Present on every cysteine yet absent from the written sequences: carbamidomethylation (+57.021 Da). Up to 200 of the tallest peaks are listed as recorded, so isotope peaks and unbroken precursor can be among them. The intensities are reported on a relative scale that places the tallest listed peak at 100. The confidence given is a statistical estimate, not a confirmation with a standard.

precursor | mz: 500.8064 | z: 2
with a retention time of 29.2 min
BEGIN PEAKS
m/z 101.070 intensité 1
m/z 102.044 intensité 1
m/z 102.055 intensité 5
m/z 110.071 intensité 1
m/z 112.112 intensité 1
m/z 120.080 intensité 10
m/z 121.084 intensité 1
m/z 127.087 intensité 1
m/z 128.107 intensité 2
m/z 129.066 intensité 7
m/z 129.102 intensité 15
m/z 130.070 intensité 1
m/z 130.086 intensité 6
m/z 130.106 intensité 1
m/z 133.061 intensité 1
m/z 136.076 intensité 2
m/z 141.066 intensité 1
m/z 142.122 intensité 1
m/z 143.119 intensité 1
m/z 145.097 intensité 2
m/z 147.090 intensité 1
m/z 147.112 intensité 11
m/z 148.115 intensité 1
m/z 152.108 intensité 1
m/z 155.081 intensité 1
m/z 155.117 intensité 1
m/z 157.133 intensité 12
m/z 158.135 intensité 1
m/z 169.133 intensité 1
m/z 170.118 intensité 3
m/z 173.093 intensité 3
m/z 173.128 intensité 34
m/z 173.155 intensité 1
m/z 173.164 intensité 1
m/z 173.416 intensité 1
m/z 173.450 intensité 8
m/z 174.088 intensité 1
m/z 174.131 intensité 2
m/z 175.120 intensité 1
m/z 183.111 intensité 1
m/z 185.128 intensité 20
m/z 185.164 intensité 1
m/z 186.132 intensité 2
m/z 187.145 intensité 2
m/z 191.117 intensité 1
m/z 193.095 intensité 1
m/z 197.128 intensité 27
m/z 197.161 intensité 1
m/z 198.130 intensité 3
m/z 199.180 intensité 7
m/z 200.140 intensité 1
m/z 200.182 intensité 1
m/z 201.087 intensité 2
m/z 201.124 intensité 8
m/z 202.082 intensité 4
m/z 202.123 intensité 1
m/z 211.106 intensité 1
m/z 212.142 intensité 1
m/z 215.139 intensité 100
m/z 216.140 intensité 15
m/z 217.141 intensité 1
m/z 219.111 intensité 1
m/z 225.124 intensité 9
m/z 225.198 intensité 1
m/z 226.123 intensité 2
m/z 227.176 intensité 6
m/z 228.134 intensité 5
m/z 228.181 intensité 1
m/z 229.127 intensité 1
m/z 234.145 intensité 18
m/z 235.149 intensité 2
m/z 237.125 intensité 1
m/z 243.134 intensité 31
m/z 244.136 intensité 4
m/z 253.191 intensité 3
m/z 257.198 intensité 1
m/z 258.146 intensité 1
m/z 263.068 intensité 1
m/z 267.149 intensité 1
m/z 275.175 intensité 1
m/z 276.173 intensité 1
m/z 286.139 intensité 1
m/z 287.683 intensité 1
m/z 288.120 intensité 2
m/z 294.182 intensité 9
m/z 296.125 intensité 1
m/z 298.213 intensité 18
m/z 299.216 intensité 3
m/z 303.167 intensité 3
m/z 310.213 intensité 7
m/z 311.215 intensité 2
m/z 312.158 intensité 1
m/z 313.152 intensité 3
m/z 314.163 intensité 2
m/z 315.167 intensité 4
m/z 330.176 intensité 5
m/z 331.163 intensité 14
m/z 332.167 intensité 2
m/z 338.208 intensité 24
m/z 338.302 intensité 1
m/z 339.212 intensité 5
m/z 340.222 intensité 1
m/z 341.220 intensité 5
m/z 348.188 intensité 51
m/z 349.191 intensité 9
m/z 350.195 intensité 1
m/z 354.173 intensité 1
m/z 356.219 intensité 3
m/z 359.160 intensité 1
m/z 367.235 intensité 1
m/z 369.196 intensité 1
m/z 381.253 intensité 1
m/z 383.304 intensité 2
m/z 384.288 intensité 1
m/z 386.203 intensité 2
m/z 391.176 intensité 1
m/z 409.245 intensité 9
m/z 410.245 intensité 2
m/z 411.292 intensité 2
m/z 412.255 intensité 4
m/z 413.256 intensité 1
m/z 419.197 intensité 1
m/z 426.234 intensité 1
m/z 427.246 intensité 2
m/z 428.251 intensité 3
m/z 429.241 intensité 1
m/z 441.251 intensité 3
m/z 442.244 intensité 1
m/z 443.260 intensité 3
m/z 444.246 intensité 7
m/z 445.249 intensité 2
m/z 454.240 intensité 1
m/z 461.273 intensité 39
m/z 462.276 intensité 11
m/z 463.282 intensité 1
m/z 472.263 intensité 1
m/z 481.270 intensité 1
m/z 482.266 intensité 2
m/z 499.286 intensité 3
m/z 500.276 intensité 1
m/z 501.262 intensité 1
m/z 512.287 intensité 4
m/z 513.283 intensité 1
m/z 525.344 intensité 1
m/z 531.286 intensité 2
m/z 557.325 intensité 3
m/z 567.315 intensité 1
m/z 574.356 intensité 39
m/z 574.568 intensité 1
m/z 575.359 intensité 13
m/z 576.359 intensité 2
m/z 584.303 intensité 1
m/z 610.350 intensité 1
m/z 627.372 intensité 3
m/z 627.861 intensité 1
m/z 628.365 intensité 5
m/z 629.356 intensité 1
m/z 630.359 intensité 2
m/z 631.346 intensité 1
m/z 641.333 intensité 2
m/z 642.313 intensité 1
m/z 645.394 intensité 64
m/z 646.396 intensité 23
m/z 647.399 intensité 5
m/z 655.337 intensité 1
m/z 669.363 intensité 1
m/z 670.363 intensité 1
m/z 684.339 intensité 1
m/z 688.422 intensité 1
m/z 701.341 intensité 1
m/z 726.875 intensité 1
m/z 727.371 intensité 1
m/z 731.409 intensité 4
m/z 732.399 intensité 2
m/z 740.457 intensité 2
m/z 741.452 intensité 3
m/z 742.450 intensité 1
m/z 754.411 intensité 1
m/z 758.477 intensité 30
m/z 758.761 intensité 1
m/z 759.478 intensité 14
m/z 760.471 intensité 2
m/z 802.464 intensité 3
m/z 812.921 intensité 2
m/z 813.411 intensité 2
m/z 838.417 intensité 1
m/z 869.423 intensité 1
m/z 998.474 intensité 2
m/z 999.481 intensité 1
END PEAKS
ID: EIIALINSK
Posterior probability: 99%
Mods: none
Calculated monoisotopic mass: 999.5964 Da
Mass error: +1.8 ppm
Share of listed intensity explained: 72%
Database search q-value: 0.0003
From protein: Uncharacterized protein (HMPREF0397_0003, D5R9W8)
Neutral mass: 999.598 Da
Order taken from the database: E1-I2
Peak annotations: 102.055 a1; 129.102 y1-H2O; 130.086 y1-NH3; 130.106 y1-H2O M+1; 147.112 y1; 148.115 y1 M+1; 157.133 internal IA-CO; 158.135 internal IA-CO M+1; 174.088 internal NS-CO; 185.128 internal IA; 186.132 internal IA M+1; 199.180 internal II-CO; 200.140 internal IN-CO; 200.182 internal II-CO M+1; 202.082 internal NS; 215.139 a2; 216.140 a2 M+1; 217.141 a2 M+2; 225.124 b2-H2O; 227.176 internal II; 228.134 internal IN; 228.181 internal II M+1; 234.145 y2; 235.149 y2 M+1; 243.134 b2; 244.136 b2 M+1; 287.683 y5^2; 298.213 internal IIA; 299.216 internal IIA M+1; 315.167 internal INS; 330.176 y3-H2O; 331.163 y3-NH3; 332.167 y3-NH3 M+1; 338.208 b3-H2O; 339.212 b3-H2O M+1; 341.220 internal LIN; 348.188 y3; 349.191 y3 M+1; 350.195 y3 M+2; 356.219 b3; 409.245 b4-H2O; 410.245 b4-H2O M+1; 412.255 internal ALIN; 413.256 internal ALIN M+1; 428.251 internal LINS; 443.260 y4-H2O; 444.246 y4-NH3; 445.249 y4-NH3 M+1; 461.273 y4; 462.276 y4 M+1; 463.282 y4 M+2; 557.325 y5-NH3; 574.356 y5; 575.359 y5 M+1; 576.359 y5 M+2; 628.365 y6-NH3; 645.394 y6; 646.396 y6 M+1; 647.399 y6 M+2; 741.452 y7-NH3; 742.450 y7-NH3 M+1; 758.477 y7; 759.478 y7 M+1

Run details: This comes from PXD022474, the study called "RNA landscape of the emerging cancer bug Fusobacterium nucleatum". Species: Fusobacterium nucleatum subsp. nucleatum ATCC 23726. Recorded for this sample: strain: ATCC 23726. Digestion of the proteins employed trypsin. Instrument and fragmentation method: Orbitrap Fusion, HCD.